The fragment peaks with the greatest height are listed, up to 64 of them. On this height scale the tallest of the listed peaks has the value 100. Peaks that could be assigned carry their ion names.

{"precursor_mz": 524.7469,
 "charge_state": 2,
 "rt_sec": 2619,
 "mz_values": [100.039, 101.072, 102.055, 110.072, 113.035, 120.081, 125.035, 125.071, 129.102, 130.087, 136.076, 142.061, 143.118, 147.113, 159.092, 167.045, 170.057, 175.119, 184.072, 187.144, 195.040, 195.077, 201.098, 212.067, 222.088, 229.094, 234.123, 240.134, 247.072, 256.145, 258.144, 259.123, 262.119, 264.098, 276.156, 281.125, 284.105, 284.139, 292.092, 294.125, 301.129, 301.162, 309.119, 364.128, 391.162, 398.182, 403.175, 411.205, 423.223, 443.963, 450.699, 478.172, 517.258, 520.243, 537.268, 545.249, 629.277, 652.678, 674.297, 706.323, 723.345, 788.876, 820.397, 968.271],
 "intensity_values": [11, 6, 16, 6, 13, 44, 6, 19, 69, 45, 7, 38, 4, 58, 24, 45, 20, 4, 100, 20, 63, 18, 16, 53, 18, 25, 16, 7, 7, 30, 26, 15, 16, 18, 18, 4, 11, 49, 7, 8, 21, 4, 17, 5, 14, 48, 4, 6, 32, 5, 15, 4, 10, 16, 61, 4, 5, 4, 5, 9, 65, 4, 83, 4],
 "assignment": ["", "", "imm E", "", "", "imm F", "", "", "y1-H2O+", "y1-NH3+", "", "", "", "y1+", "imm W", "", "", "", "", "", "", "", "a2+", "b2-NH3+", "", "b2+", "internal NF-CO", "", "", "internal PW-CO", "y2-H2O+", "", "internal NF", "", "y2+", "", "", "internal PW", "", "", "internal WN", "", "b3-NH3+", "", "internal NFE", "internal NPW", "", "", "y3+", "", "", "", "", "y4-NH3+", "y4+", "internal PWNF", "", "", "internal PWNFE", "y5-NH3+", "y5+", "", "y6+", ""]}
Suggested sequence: NNPWNFEK 99%
Elemental formula: C48H65N13O14
Calculated mass: 1047.4774 Da
Mass error: +1.8 ppm
Backbone bonds with an ion: 6 of 7
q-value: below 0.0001
Measured neutral mass: 1047.479 Da
Order not shown by the fragments: none

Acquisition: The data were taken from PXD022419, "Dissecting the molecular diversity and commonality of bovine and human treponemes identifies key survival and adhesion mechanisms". Conditions of this sample: material: cell pellet. Proteins were digested with trypsin. Instrument used: Q Exactive.